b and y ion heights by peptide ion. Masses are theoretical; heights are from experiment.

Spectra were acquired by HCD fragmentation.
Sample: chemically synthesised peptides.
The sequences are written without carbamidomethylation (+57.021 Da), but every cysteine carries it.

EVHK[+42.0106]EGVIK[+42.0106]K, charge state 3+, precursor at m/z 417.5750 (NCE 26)
```
* 821.415: I = 0.02 b_7
* 722.347: I = 0.07 b_6
* 715.435: I = 0.02 y_6
* 665.325: I = 0.02 b_5
* 586.392: I = 0.16 y_5
* 561.338: I = 0.03 y_9++
* 536.283: I = 0.02 b_4
* 529.371: I = 0.13 y_4
* 511.803: I = 0.11 y_8++
* 443.274: I = 0.01 y_7++
* 430.302: I = 1.00 y_3
* 366.177: I = 0.02 b_3
* 361.677: I = 0.01 b_6++
* 317.218: I = 0.48 y_2
* 265.189: I = 0.03 y_4++
* 215.655: I = 0.11 y_3++
* 147.113: I = 0.05 y_1
```

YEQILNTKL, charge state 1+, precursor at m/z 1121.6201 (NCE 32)
```
* 862.430: I = 0.09 b_7
* 829.514: I = 0.07 y_7
* 761.383: I = 0.06 b_6
* 701.456: I = 0.08 y_6
* 647.340: I = 0.13 b_5
* 588.372: I = 0.29 y_5
* 534.256: I = 0.40 b_4
* 475.287: I = 0.26 y_4
* 421.172: I = 1.00 b_3
* 361.245: I = 0.08 y_3
* 293.113: I = 0.20 b_2
* 260.197: I = 0.09 y_2
```

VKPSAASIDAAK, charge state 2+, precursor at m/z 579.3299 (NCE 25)
```
* 930.489: I = 1.00 y_10
* 869.473: I = 0.01 b_9
* 833.436: I = 0.04 y_9
* 746.404: I = 0.03 y_8
* 675.367: I = 0.03 y_7
* 604.330: I = 0.02 y_6
* 529.796: I = 0.11 y_11++
* 465.748: I = 0.80 y_10++
* 289.187: I = 0.02 y_3
* 228.171: I = 0.40 b_2
```

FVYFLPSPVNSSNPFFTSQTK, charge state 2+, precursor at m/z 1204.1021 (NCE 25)
```
* 1997.997: I = 0.02 y_18
* 1850.928: I = 0.06 y_17
* 1843.905: I = 0.02 b_16
* 1737.844: I = 1.00 y_16
* 1640.792: I = 0.05 y_15
* 1553.759: I = 0.20 y_14
* 1456.707: I = 0.02 y_13
* 1452.716: I = 0.03 b_13
* 1357.638: I = 0.07 y_12
* 1251.641: I = 0.01 b_11
* 1243.595: I = 0.06 y_11
* 1164.609: I = 0.01 b_10
* 1156.563: I = 0.04 y_10
* 1081.034: I = 0.07 y_19++
* 1069.531: I = 0.04 y_9
* 999.502: I = 0.06 y_18++
* 955.488: I = 0.16 y_8
* 925.968: I = 0.20 y_17++
* 869.426: I = 0.65 y_16++
* 854.445: I = 0.04 b_7
* 820.899: I = 0.02 y_15++
* 777.383: I = 0.13 y_14++
* 767.413: I = 0.02 b_6
* 711.367: I = 0.04 y_6
* 670.360: I = 0.33 b_5
* 564.299: I = 0.09 y_5
* 557.276: I = 0.35 b_4
* 463.251: I = 0.05 y_4
* 410.207: I = 0.37 b_3
* 376.219: I = 0.02 y_3
* 248.160: I = 0.02 y_2
* 247.144: I = 0.09 b_2
```

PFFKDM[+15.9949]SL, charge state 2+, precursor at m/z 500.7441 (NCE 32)
```
* 903.428: I = 0.76 y_7
* 869.386: I = 0.05 b_7
* 782.354: I = 0.05 b_6
* 756.360: I = 1.00 y_6
* 635.319: I = 0.07 b_5
* 609.291: I = 0.41 y_5
* 520.292: I = 0.04 b_4
* 481.196: I = 0.11 y_4
* 435.197: I = 0.07 b_7++
* 392.197: I = 0.11 b_3
* 391.681: I = 0.03 b_6++
* 366.169: I = 0.09 y_3
* 245.128: I = 0.51 b_2
* 219.134: I = 0.18 y_2
* 132.102: I = 0.18 y_1
```

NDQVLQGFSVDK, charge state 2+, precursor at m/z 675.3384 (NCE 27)
```
* 1235.627: I = 0.01 y_11
* 1120.600: I = 0.12 y_10
* 992.541: I = 0.43 y_9
* 902.437: I = 0.02 b_8
* 893.473: I = 1.00 y_8
* 780.389: I = 0.38 y_7
* 755.368: I = 0.01 b_7
* 698.347: I = 0.03 b_6
* 652.330: I = 0.53 y_6
* 595.309: I = 0.07 y_5
* 570.288: I = 0.09 b_5
* 560.803: I = 0.05 y_10++
* 457.204: I = 0.39 b_4
* 448.240: I = 0.18 y_4
* 447.240: I = 0.02 y_8++
* 361.208: I = 0.05 y_3
* 358.136: I = 0.70 b_3
* 262.140: I = 0.14 y_2
* 230.077: I = 0.18 b_2
* 147.113: I = 0.04 y_1
```

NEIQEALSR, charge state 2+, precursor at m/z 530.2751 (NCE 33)
```
* 945.500: I = 0.03 y_8
* 816.457: I = 0.73 y_7
* 703.373: I = 1.00 y_6
* 575.315: I = 0.48 y_5
* 446.272: I = 0.28 y_4
* 408.732: I = 0.02 y_7++
* 375.235: I = 0.08 y_3
* 357.177: I = 0.19 b_3
* 352.190: I = 0.02 y_6++
* 262.151: I = 0.11 y_2
* 244.093: I = 0.65 b_2
* 175.119: I = 0.06 y_1
```